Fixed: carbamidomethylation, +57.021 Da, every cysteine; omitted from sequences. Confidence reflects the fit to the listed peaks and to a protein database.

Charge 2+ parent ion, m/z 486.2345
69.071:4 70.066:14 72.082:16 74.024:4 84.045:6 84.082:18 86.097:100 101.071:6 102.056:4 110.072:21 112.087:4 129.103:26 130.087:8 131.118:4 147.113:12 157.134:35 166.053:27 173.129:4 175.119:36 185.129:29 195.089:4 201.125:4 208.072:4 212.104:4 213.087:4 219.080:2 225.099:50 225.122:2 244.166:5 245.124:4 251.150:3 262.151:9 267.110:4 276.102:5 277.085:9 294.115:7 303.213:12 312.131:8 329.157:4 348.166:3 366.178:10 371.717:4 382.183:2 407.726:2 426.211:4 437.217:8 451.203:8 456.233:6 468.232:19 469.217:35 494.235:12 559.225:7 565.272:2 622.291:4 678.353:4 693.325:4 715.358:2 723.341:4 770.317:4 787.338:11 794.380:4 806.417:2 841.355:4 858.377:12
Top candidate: IAVEHGAQM[Oxidation] [almost certain, 98%]
Modifications: oxidation on M9
Molecular formula: C40H66N12O14S
Mass error: +0.2 ppm
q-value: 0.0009
Protein's organism: Sordaria macrospora
Observed mass: 970.454 Da
Stretches of unproven order: V3-E4, H5-A7
Peaks accounted for:
166.053 y1
294.115 y2
559.225 y5
787.338 y7
858.377 y8
185.129 b2
678.353 b7
806.417 b8
276.102 y2-H2O
277.085 y2-NH3
723.341 y7-CH4SO
770.317 y7-NH3
794.380 y8-CH4SO
841.355 y8-NH3
157.134 a2
195.089 HG internal
267.110 EH internal
348.166 VEH-H2O internal
366.178 VEH internal
437.217 AVEH internal
72.082 imm. V
84.045 imm. E-H2O
86.097 imm. L/I
101.071 imm. Q
102.056 imm. E
110.072 imm. H

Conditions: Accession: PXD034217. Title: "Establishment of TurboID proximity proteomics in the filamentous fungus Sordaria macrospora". Material from Sordaria macrospora was analysed. Conditions of this sample: material: mycelium; medium: Sordaria Westergaard's medium with 50 nM biotin and 40 mg/L arginine; time: 4 days growth; treatment: biotin boost 10 µM, 30 min; extract: biotin affinity purification (Strep-Tactin). Digested with trypsin. The spectra were recorded on Q Exactive HF. Note that fragments of known charge are reported as if singly charged.